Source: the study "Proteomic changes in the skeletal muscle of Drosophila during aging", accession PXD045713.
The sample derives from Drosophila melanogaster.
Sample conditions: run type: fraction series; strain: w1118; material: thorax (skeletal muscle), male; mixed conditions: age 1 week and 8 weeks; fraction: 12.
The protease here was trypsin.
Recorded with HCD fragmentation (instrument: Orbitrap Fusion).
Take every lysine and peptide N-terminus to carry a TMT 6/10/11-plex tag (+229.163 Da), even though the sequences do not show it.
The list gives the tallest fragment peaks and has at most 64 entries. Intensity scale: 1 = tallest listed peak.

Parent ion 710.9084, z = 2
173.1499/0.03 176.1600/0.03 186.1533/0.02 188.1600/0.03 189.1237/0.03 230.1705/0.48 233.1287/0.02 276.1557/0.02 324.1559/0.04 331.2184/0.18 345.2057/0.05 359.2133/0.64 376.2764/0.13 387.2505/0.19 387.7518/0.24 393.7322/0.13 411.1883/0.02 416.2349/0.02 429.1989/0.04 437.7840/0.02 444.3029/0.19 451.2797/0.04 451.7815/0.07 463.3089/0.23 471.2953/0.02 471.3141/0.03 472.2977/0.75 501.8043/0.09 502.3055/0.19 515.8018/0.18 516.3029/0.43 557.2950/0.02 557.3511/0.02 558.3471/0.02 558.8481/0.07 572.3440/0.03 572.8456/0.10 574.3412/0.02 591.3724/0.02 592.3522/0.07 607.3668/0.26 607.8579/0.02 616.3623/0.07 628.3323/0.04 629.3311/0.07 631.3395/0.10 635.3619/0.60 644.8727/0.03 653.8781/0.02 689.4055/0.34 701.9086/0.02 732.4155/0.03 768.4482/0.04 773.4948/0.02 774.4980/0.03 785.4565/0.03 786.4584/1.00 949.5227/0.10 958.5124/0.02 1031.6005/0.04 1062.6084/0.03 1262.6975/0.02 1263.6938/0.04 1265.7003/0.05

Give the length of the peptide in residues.
Peptide length = 8 residues.

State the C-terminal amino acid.
That is lysine (K).

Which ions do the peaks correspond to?
  376.2764 y1
  463.3089 y2
  592.3522 y3
  689.4055 y4
  345.2057 y4²⁺
  786.4584 y5
  393.7322 y5²⁺
  949.5227 y6
  1062.6084 y7
  359.2133 b1
  472.2977 b2
  635.3619 b3
  732.4155 b4
  958.5124 b6
  574.3412 y3-H2O
  768.4482 y5-H2O
  331.2184 a1
  444.3029 a2
  607.3668 a3
  701.9086 precursor-H2O²⁺
  324.1559 internal PPE
  411.1883 internal PPES
  230.1705 whole tag

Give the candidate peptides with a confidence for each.
- ELYPPESK 99%

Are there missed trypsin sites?
Count: 0.

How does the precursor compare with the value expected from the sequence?
By calculation the m/z is 710.9080, which means an error of +0.5 ppm.